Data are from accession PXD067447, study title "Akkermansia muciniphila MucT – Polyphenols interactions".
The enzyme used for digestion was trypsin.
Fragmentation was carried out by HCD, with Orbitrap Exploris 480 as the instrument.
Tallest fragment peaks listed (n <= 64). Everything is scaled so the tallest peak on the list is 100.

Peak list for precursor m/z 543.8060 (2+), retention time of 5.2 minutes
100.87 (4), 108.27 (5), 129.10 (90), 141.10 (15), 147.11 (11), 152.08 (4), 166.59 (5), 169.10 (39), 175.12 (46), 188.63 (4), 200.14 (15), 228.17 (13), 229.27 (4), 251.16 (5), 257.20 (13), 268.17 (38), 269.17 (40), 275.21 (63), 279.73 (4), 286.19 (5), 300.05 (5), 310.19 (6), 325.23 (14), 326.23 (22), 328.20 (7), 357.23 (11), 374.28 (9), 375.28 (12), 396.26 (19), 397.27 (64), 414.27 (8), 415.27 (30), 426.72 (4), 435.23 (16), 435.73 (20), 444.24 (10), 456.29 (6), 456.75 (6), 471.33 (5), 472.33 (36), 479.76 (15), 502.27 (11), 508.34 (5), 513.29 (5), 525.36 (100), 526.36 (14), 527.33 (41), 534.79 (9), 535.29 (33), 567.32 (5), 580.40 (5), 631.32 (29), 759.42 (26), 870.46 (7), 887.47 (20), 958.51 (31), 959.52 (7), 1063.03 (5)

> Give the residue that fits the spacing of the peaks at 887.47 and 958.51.
The residue mass of alanine (A) is 71.04, which matches the gap of 71.04.

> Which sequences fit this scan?
KAQKEQQAR
Estimated confidence: 99%

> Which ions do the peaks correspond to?
y1 at 175.12, b2 at 200.14, b3-H2O at 310.19, b3 at 328.20, y7-H2O++ at 435.23, y7-NH3++ at 435.73, y7++ at 444.24, b4 at 456.29, b8++ at 456.75, y8++ at 479.76, y4 at 502.27, p-H2O++ at 534.79, p-NH3++ at 535.29, b5-H2O at 567.32, y5 at 631.32, y6 at 759.42, y7 at 887.47, y8 at 958.51

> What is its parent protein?
Sec translocon accessory complex subunit YajC (Amuc_0275, B2UMR1), residues 52 to 60.

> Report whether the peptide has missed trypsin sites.
Missed cleavage count: 2; located after K1 and K4.